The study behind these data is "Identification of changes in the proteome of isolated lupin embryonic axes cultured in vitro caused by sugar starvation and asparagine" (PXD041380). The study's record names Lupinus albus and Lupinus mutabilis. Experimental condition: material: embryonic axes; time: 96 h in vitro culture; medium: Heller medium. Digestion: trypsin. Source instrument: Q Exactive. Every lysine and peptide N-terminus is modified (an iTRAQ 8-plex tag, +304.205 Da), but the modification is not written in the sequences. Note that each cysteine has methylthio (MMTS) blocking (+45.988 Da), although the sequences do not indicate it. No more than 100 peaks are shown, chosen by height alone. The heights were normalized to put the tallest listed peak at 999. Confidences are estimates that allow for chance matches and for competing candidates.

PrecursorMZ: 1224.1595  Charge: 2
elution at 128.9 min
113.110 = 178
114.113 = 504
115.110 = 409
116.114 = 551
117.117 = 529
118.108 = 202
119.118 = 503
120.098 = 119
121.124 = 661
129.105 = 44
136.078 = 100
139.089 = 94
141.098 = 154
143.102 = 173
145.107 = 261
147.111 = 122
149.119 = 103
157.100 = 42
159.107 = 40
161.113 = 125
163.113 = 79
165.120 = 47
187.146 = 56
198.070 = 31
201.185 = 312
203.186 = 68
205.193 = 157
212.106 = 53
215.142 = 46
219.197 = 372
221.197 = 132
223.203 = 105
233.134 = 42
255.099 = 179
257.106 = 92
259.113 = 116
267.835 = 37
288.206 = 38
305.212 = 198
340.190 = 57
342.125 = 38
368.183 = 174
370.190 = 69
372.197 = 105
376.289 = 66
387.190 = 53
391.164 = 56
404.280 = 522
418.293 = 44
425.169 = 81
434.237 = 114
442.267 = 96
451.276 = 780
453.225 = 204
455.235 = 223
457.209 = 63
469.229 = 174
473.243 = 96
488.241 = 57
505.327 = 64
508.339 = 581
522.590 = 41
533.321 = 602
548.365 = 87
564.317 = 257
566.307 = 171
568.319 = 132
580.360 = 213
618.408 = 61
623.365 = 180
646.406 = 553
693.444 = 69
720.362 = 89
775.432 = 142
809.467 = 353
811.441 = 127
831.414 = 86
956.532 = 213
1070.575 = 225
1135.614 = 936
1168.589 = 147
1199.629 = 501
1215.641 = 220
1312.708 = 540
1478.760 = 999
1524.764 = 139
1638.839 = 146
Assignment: VEIYFNEIPDETIEK
Match probability: 0.99
Calculated mass: 2446.3093 Da; Precursor mass error: -2.0 ppm; Matched intensity: 48%; Neutral mass: 2446.304 Da; Order not shown by the fragments: P9-D10, E11-T12, E14-K15
Assignments:
tag reporter	113.110
tag reporter	114.113
tag reporter	115.110
tag reporter	116.114
tag reporter	117.117
tag reporter	118.108
tag reporter	119.118
immonium Y	136.078
intact tag	305.212
a1	376.289
b1	404.280
a2	505.327
b2	533.321
y7(2+)	568.319
y2	580.360
a3	618.408
b3	646.406
y3	693.444
b4	809.467
b5	956.532
b6	1070.575
y7	1135.614
b7	1199.629
p-NH3(2+)	1215.641
b8	1312.708
b10	1524.764
y11	1638.839